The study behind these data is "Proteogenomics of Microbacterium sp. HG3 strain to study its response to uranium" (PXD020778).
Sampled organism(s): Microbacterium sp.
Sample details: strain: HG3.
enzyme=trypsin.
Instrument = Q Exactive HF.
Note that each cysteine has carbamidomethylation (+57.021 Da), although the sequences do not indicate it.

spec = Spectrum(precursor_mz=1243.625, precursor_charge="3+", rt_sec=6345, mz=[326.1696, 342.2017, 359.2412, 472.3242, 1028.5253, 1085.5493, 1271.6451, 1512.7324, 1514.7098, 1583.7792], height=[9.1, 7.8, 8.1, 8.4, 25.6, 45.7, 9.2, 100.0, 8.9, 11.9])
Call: ILDPVEKYWAAEGGPVEQYAPGSWGPASADDLLAR [tentative]; or ILDPVEKYWAAQGGPVEQYAPGSWGPASADDLLAR selected as M+1 [speculative]
Peak identities, assuming the first: 359.2412 [y3] | 472.3242 [y4] | 1028.5253 [y10] | 1085.5493 [y11] | 1271.6451 [y12] | 1512.7324 [y15] | 1583.7792 [y16] | 342.2017 [b3] | 326.1696 [int LDP]